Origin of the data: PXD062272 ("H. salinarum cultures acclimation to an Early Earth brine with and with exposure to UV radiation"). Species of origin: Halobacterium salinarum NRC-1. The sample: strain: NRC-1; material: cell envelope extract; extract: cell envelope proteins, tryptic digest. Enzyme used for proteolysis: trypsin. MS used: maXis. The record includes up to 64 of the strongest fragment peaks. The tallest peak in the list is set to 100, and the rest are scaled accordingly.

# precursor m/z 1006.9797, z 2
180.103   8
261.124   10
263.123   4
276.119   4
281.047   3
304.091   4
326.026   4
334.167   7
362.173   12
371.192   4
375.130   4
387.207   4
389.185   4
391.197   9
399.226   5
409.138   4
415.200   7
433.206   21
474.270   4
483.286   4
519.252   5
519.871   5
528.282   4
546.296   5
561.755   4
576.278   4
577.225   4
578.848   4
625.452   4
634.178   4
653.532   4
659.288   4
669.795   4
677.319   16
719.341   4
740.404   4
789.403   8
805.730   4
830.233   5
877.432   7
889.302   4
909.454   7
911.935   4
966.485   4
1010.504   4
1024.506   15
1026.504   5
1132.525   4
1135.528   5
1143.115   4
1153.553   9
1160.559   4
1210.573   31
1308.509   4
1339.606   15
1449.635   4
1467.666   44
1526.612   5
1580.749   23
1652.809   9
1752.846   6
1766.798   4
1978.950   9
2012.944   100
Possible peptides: {"LM(+15.99)TAIQEGEFSITGQSER": "high, 99%"}
Calculated mass: 2011.9521 Da
Explained intensity: 65%
Cleavages seen: 13 of 17
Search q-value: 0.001
Neutral mass: 2011.945 Da
Residues the ladder does not order: L1-M2, S11-I12, S16-R18
Assignments: b2 = 261.124 | b3 = 362.173 | internal IQE = 371.192 | y3 = 391.197 | b4-H2O = 415.200 | b4 = 433.206 | y4 = 519.252 | b5-H2O = 528.282 | b5 = 546.296 | y5 = 576.278 | y6 = 677.319 | y8 = 877.432 | y9 = 1024.506 | y10-H2O = 1135.528 | y10 = 1153.553 | y11 = 1210.573 | y12 = 1339.606 | y13-H2O = 1449.635 | y13 = 1467.666 | y14 = 1580.749 | y16 = 1752.846 | p = 2012.944